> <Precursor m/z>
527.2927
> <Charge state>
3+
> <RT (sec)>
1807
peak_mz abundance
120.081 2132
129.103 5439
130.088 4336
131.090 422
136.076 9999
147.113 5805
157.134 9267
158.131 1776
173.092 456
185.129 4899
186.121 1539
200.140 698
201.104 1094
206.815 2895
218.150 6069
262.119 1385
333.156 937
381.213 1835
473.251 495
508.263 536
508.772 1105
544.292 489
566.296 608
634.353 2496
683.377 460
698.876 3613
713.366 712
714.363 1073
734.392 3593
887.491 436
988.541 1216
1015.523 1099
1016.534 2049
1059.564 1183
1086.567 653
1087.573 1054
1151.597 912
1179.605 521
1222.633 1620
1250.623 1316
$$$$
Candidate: LAEGQRLVFNAYAK (90%)
Modified residues: none
Formula: C72H114N20O20
Error: +2.8 ppm
Share of listed intensity explained: 62%
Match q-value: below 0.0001
Precursor neutral mass: 1578.856 Da
Stretches of unproven order: L1-A2, E3-V8, N10-A11
Fragment assignments: immonium F 120.081; y1-H2O 129.103; y1-NH3 130.088; y1-NH3 M+1 131.090; immonium Y 136.076; y1 147.113; a2 157.134; b2 185.129; y2-H2O 200.140; y2 218.150; int. FN 262.119; int. FNA 333.156; y3 381.213; y5 566.296; y6 713.366

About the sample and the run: Sampled organism(s): Pyrococcus furiosus. His-tag pulldown on MagneHis beads from lysed cells, acetone precipitation, SDS-PAGE with 23 gel slices, in-gel trypsin digestion, C18 nanoLC, Q Exactive HF DDA Top30; Mascot-merged results per lane. Protein cleavage by trypsin. Instrument = Q Exactive HF.